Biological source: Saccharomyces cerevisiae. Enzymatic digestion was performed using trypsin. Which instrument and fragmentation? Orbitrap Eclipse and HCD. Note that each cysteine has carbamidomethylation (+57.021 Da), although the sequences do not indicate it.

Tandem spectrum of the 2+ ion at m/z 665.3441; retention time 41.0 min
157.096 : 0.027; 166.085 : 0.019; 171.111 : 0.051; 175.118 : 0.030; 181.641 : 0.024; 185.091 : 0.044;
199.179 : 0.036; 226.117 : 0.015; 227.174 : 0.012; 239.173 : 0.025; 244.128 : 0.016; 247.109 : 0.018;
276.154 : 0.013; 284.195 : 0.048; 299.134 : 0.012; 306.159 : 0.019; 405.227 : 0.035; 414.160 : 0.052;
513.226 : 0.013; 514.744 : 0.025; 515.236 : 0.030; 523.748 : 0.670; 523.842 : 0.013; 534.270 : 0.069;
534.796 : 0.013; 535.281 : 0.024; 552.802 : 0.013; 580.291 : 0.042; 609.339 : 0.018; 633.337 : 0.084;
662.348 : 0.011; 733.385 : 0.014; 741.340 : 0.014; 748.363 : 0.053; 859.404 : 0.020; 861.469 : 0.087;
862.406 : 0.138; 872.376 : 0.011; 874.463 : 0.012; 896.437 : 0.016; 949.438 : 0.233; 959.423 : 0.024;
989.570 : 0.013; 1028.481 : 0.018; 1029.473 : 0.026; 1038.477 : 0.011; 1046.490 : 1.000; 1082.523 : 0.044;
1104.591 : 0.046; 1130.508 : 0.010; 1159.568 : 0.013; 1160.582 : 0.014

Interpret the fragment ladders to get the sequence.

A neutral mass of 1328.674 Da follows from the precursor at m/z 665.3441 with charge 2+.

y ions: C-terminus first, starting mass water plus a proton (19.018):
y1 175.118: +156.100 = R
y2 306.159: +131.041 = M
y3 405.227: +99.068 = V
y4 534.270: +129.043 = E
y5 633.337: +99.067 = V
y6 748.363: +115.026 = D
y7 862.406: +114.043 = N
y8 949.438: +87.032 = S
y9 1046.490: +97.052 = P
y10 1159.568: +113.078 = L/I
Delta (MH+ - last y): 170.11 = a gap (could be A + V, or G + L/I, in either order)

b series, read from the N-terminus, starting from a proton (1.007):
b2 171.111: +170.104 = a gap (could be A + V, or G + L/I, in either order)
b3 284.195: +113.084 = L/I

So far the sequence reads [gap 170.104]LPSNDVEVMR, with masses in place of the unread parts. I and L are not distinguished.

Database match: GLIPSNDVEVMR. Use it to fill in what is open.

170.104 = GL (calculated 170.106)
Whole peptide: calculated 1328.676 Da, measured 1328.674.

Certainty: 99%
What each peak is: y1 = 175.118 | y2 = 306.159 | y3 = 405.227 | y4 = 534.270 | y5 = 633.337 | y6 = 748.363 | y7 = 862.406 | y8 = 949.438 | y9 = 1046.490 | y9 2+ = 523.748 | y10 = 1159.568 | y10 2+ = 580.291 | b2 = 171.111 | b3 = 284.195 | y9-H2O = 1028.481 | y9-NH3 = 1029.473 | y9-H2O 2+ = 514.744 | y9-NH3 2+ = 515.236 | int(PS-CO) = 157.096 | int(PS) = 185.091 | int(LI-CO) = 199.179 | int(LI) = 227.174 | int(PSN) = 299.134 | int(PSND) = 414.160 | int(PSNDV) = 513.226 | y10 iso1 = 1160.582